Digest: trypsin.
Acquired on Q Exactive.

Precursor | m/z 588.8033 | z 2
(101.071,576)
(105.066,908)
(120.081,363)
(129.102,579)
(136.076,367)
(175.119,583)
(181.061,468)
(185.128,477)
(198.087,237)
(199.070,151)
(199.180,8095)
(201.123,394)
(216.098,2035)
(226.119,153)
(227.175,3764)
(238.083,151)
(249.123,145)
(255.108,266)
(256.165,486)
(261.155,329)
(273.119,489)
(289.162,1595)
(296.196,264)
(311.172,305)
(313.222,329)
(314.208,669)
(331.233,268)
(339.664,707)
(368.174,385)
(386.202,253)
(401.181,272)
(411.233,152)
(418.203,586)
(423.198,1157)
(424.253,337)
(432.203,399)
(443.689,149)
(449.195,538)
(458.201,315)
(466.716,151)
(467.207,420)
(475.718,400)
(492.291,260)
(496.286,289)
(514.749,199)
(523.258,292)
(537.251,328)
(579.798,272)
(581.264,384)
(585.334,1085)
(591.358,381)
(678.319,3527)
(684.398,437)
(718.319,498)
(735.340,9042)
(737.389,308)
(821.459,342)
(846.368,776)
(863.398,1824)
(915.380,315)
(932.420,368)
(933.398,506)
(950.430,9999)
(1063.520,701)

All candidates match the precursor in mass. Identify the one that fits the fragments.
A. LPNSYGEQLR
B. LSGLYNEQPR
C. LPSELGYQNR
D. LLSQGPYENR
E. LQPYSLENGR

LLSQGPYENR, choice D.

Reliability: 0.99
Explained peaks:
m/z 950.430: y8+
m/z 735.340: y6+
m/z 199.180: a2+
m/z 227.175: b2+
m/z 678.319: y5+
m/z 216.098: int(SQ)
m/z 863.398: y7+
m/z 289.162: y2+
m/z 423.198: y7-H2O++
m/z 846.368: y7-NH3+
m/z 339.664: y5++
m/z 1063.520: y9+
m/z 314.208: b3+
m/z 418.203: y3+
m/z 175.119: y1+
m/z 101.071: immonium Q
m/z 933.398: y8-NH3+
m/z 718.319: y6-NH3+
m/z 273.119: int(SQG)
m/z 467.207: y8-NH3++
m/z 475.718: y8++
m/z 432.203: y7++
m/z 201.123: int(LS)
m/z 368.174: y6++
m/z 581.264: y4+
m/z 932.420: y8-H2O+
m/z 136.076: immonium Y
m/z 424.253: b4-H2O+
m/z 523.258: y9-H2O++
m/z 401.181: y3-NH3+
m/z 579.798: prec-H2O++
m/z 255.108: int(SQG-H2O)
m/z 296.196: b3-H2O+
m/z 386.202: int(LSQG)
m/z 198.087: int(SQ-H2O)
m/z 466.716: y8-H2O++
Probable second peptide in the scan: LAAVHVPQVNK/2 at m/z 588.35, with b2+ 185.128, b3+ 256.165, y2+ 261.155, b5+ 492.291, y5+ 585.334, b6+ 591.358, y6+ 684.398, y7+ 821.459